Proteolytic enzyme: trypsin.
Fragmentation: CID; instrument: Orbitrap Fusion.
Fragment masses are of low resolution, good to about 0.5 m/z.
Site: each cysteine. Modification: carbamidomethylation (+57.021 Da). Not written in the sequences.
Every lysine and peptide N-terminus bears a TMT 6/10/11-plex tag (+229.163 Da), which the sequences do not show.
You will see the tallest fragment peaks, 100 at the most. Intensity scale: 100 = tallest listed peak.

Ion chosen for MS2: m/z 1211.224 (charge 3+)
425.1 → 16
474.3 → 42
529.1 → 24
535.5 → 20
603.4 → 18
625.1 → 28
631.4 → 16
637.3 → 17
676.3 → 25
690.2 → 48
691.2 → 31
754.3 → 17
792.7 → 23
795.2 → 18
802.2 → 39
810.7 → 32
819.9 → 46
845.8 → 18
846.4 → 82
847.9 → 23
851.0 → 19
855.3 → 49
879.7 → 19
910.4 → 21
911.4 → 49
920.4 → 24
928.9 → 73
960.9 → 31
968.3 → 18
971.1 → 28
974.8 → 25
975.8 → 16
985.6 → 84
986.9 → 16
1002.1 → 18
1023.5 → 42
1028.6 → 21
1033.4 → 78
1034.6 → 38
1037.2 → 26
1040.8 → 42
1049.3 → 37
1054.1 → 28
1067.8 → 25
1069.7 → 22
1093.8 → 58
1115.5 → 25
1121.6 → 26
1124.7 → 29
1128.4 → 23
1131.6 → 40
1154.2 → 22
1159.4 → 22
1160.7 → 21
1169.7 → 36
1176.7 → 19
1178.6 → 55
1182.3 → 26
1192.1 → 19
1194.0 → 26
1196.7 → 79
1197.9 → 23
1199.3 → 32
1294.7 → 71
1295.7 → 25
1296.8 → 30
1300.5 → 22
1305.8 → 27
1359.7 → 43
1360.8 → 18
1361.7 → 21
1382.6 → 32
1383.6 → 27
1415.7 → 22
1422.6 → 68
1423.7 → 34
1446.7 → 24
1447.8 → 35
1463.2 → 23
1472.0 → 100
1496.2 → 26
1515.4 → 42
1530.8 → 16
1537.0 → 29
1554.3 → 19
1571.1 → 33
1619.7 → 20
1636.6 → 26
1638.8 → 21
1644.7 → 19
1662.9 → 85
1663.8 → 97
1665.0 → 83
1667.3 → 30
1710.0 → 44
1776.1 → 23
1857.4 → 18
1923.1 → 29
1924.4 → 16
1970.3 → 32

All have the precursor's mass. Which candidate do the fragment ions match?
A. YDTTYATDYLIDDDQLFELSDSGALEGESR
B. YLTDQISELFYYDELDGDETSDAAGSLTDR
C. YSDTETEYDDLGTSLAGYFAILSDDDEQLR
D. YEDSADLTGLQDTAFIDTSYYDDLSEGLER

Answer: D, YEDSADLTGLQDTAFIDTSYYDDLSEGLER. The b and y ions that match come to 5 for A, 2 for B, 3 for C and 23 for D.

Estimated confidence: near certain, 99%
Peaks accounted for:
1472.0	b24^2+
1663.8	y14 isotope
1662.9	y14
985.6	b16^2+
1196.7	y10
1033.4	y9
928.9	b15^2+
1294.7	b10
1422.6	b11
1093.8	b18^2+
690.2	y6
1710.0	b14
1359.7	y11
474.3	y4
1023.5	b7
1515.4	b25^2+
1169.7	y20^2+
1423.7	b11 isotope
1923.1	y16
1124.7	b8
1295.7	b10 isotope
1446.7	y12
1197.9	y10 isotope
1300.5	b21^2+
910.4	b6
1638.8	b13
1361.7	y24^2+
1644.7	y14-H2O
879.7	y15-H2O^2+
1360.8	y11 isotope
603.4	y5
637.3	b3